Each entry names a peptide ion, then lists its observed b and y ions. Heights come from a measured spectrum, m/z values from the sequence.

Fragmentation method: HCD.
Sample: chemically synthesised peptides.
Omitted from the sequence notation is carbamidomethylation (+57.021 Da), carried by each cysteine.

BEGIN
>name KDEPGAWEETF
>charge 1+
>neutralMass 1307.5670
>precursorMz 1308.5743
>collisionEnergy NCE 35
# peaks
166.086 6 = y1+
244.129 23 = b2+
267.134 6 = y2+
373.172 32 = b3+
396.177 6 = y3+
527.246 13 = b5+
598.283 69 = b6+
711.298 9 = y5+
784.362 56 = b7+
913.405 48 = b8+
936.410 100 = y8+
1042.448 31 = b9+
1065.452 6 = y9+
1143.495 17 = b10+
END

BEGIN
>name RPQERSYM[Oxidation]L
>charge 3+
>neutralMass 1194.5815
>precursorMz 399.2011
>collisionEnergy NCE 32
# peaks
132.102 10 = y1+
191.614 2 = b3++
254.161 21 = b2+
334.185 16 = b5++
377.701 60 = b6++
382.220 2 = b3+
459.233 100 = b7++
511.262 4 = b4+
532.751 12 = b8++
917.459 2 = b7+
END

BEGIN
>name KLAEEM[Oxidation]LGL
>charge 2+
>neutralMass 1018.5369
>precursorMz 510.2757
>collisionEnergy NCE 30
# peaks
132.102 43 = y1+
189.123 79 = y2+
242.186 6 = b2+
286.158 2 = b5++
302.207 13 = y3+
313.223 10 = b3+
359.676 52 = b6++
416.218 5 = b7++
442.266 10 = b4+
444.728 8 = b8++
449.243 5 = y4+
571.309 25 = b5+
578.285 2 = y5+
707.328 1 = y6+
718.344 100 = b6+
778.365 1 = y7+
831.428 53 = b7+
888.450 50 = b8+
END

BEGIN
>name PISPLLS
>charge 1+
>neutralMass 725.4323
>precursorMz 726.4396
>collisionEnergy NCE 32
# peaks
211.144 83 = b2+
219.134 13 = y2+
298.176 100 = b3+
332.218 4 = y3+
395.229 10 = b4+
429.271 63 = y4+
508.313 32 = b5+
516.303 21 = y5+
621.397 19 = b6+
END

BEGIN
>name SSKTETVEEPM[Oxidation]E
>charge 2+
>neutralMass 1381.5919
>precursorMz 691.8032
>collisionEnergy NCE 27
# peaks
148.060 2 = y1+
295.096 11 = y2+
303.166 2 = b3+
392.149 100 = y3+
404.214 2 = b4+
496.233 1 = b9++
521.191 5 = y4+
533.257 5 = b5+
544.759 3 = b10++
618.277 2 = b11++
634.304 5 = b6+
650.234 3 = y5+
733.373 10 = b7+
749.302 2 = y6+
850.350 1 = y7+
862.415 6 = b8+
991.458 20 = b9+
END

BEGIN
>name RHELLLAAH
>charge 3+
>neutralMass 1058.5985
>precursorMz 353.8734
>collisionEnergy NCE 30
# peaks
147.587 10 = b2++
156.077 100 = y1+
212.109 23 = b3++
227.114 37 = y2+
268.651 14 = b4++
294.167 35 = b2+
298.151 29 = y3+
325.193 4 = b5++
381.735 2 = b6++
411.235 27 = y4+
423.210 71 = b3+
524.319 10 = y5+
536.294 42 = b4+
637.403 1 = y6+
649.378 18 = b5+
762.462 3 = b6+
833.499 2 = b7+
END

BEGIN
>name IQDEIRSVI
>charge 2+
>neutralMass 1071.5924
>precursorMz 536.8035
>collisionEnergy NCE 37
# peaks
132.102 8 = y1+
231.170 1 = y2+
242.150 12 = b2+
357.177 3 = b3+
378.206 1 = b6++
421.722 1 = b7++
471.256 19 = b8++
474.303 15 = y4+
587.388 35 = y5+
716.430 35 = y6+
755.405 2 = b6+
831.457 100 = y7+
842.437 3 = b7+
941.505 8 = b8+
959.516 36 = y8+
END

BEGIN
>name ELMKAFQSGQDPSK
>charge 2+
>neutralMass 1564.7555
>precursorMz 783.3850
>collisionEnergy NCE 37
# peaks
147.113 20 = y1+
234.145 26 = y2+
243.134 43 = b2+
331.198 100 = y3+
374.174 3 = b3+
446.225 14 = y4+
502.269 2 = b4+
573.307 14 = b5+
574.283 6 = y5+
596.801 10 = y11++
631.305 15 = y6+
662.322 3 = y12++
718.337 35 = y7+
720.375 6 = b6+
846.395 8 = y8+
848.433 2 = b7+
993.464 36 = y9+
1064.501 45 = y10+
1192.596 12 = y11+
1235.573 3 = b11+
1323.636 3 = y12+
END

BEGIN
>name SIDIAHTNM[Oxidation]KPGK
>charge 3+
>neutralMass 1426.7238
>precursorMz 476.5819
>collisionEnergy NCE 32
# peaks
147.113 7 = y1+
201.123 65 = b2+
204.134 10 = y2+
301.187 70 = y3+
316.150 9 = b3+
429.282 6 = y4+
464.737 37 = y8++
500.256 33 = y9++
556.798 16 = y10++
576.317 4 = y5+
614.311 100 = y11++
670.853 3 = y12++
690.360 11 = y6+
791.408 27 = y7+
928.467 14 = y8+
999.504 6 = y9+
END

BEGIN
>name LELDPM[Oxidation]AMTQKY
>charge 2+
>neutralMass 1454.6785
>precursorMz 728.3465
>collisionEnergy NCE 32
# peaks
182.081 4 = y1+
243.134 100 = b2+
310.176 14 = y2+
356.218 5 = b3+
438.235 3 = y3+
471.245 11 = b4+
493.228 35 = y8++
539.282 9 = y4+
550.741 2 = y9++
670.323 3 = y5+
741.360 6 = y6+
786.370 1 = b7+
888.395 6 = y7+
985.448 62 = y8+
1018.458 2 = b9+
1100.475 16 = y9+
1213.559 10 = y10+
1342.602 1 = y11+
END